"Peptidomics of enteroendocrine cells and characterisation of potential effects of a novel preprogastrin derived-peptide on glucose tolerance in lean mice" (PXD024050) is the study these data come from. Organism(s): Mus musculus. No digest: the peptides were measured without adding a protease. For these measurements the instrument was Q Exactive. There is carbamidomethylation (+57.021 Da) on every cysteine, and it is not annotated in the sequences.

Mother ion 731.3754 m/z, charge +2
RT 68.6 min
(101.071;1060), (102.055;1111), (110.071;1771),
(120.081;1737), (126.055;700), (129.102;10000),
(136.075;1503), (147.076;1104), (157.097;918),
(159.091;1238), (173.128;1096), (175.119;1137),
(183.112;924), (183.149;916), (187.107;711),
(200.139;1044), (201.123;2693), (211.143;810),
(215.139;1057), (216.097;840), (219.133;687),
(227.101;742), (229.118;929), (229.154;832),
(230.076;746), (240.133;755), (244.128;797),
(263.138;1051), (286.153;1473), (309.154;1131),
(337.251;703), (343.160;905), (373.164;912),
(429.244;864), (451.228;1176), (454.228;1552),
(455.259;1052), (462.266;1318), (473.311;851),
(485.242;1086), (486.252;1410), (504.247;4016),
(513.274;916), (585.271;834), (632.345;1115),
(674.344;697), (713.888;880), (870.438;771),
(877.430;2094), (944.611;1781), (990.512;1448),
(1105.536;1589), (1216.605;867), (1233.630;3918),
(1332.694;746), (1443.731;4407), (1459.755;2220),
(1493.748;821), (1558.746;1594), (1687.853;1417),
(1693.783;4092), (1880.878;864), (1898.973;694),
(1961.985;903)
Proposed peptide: EVKDLNMKPGMSL (99%)
PTMs: none
Theoretical neutral mass: 1460.7367 Da
Error: -0.3 ppm
Matched intensity: 26%
Cleavages seen: 8 of 12
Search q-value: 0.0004
From protein: Galectin-2 (Lgals2, Q9CQW5)
Residues: 6-18
Observed mass: 1460.736 Da
Fragment matches: 102.055 (a1); 201.123 (a2); 219.133 (y2); 229.118 (b2); 343.160 (int DLN); 454.228 (b4-H2O); 504.247 (y5); 632.345 (y6); 877.430 (y8); 990.512 (y9); 1105.536 (y10); 1216.605 (y11-NH3); 1233.630 (y11); 1332.694 (y12)